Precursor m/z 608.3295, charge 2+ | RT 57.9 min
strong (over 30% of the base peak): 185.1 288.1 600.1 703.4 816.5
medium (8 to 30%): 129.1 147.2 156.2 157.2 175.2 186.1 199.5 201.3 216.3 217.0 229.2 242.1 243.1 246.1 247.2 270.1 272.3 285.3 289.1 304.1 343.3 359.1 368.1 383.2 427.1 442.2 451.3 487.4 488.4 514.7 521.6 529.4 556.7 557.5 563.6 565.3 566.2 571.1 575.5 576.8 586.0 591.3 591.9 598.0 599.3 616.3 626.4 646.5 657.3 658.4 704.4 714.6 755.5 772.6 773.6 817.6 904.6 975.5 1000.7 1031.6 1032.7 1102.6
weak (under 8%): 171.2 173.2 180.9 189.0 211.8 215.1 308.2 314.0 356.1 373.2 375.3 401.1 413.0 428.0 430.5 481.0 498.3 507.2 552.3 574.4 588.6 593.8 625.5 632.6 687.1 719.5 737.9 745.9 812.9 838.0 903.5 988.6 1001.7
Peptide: LAGAMDGLQLAR [high, 99%]
Modified residues: none | Explained intensity: 16% | Cleavages seen: 10 of 11 | Observed mass: 1214.644 Da | Order not shown by the fragments: M5-D6
Ions assigned: 185.1 is b2, 599.3 is p-H2O++, 175.2 is y1, 657.3 is y6, 157.2 is a2 or y1-H2O, 242.1 is b3, 487.4 is y4, 246.1 is y2, 1031.6 is y10, 359.1 is y3, 1102.6 is y11, 616.3 is b7, 903.5 is y8

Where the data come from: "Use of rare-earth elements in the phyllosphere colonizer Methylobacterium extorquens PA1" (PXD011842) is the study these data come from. The sample material stems from Methylorubrum extorquens PA1. Proteolytic enzyme: trypsin. The spectra come from Orbitrap Fusion, and fragmentation was by HCD. The fragment scans are low resolution (about ±0.5 m/z).